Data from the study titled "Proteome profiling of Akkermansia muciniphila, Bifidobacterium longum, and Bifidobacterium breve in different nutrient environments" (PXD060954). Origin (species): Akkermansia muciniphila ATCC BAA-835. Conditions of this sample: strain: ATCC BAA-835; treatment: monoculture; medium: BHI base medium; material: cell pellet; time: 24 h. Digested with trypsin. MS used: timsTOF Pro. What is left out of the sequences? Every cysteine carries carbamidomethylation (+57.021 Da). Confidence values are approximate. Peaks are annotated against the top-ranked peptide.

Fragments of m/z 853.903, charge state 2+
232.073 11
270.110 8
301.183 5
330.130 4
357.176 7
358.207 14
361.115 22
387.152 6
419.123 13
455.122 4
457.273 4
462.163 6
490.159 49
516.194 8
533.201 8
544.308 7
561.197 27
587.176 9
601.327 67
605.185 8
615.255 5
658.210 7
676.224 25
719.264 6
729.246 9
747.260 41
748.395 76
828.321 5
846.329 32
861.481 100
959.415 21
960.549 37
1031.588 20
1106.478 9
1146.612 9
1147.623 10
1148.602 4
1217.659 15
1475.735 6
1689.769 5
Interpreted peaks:
301.183	y3
358.207	y4
457.273	y5
544.308	y6
601.327	y7
748.395	y8
861.481	y9
960.549	y10
1031.588	y11
1146.612	y12
1217.659	y13
1475.735	y15
232.073	b2
361.115	b3
490.159	b4
561.197	b5
676.224	b6
747.260	b7
846.329	b8
959.415	b9
1106.478	b10
658.210	b6-H2O
729.246	b7-H2O
828.321	b8-H2O
462.163	a4
533.201	a5
719.264	a7
330.130	internal-EEA
357.176	internal-ADAV
387.152	internal-EADA
419.123	internal-CEE
1147.623	y12 isotope
Peptide call: ACEEADAVLFGSVGGPK [99%]
Modified residues: only the fixed ones
Molecular formula: C73H115N19O26S
Calculated monoisotopic mass: 1705.7981 Da
Intensity explained: 93%
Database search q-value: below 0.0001
Protein: 3-isopropylmalate dehydrogenase (leuB, B2UQ84)
Residues: 65-81
Taxon: Akkermansia muciniphila
Order taken from the database: A1-C2, G15-K17